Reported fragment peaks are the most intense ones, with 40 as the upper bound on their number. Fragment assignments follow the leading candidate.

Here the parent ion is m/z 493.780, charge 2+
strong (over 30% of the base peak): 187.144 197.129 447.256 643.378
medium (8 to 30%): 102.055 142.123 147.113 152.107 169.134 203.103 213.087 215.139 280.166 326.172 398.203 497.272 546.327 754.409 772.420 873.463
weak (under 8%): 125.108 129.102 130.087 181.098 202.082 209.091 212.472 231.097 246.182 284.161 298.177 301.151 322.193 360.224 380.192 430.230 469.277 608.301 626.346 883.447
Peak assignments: 147.113: y1, 246.182: y2, 360.224: y3, 447.256: y4, 546.327: y5, 643.378: y6, 322.193: y6²⁺, 772.420: y7, 873.463: y8, 215.139: b2, 129.102: y1-H2O, 130.087: y1-NH3, 430.230: y4-NH3, 626.346: y6-NH3, 754.409: y7-H2O, 197.129: b2-H2O, 326.172: b3-H2O, 187.144: a2, 202.082: int. SN, 203.103: int. TE-CO, 213.087: int. TE-H2O, 231.097: int. TE, 284.161: int. PVS, 301.151: int. VSN, 398.203: int. PVSN, 497.272: int. PVSNV, 102.055: imm(E)
Possible sequences:
#1 LTEPVSNVK	almost certain, 99%
Mods: none; Monoisotopic mass: 985.5444 Da; Share of listed intensity explained: 83%; Cleavages seen: 8 of 8; Neutral mass: 985.545 Da

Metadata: Sample species: Bacillus subtilis subsp. subtilis str. 168. B. subtilis 168 cells crosslinked in cell with DSSO or untreated, lysed, native size-exclusion co-fractionation, trypsin digestion, C18 cleanup; label-free LC-MS/MS on Q Exactive HF with Ultimate 3000, 90 min gradient; MaxQuant peak lists. Experimental condition: strain: 168. Protease for the digest: trypsin.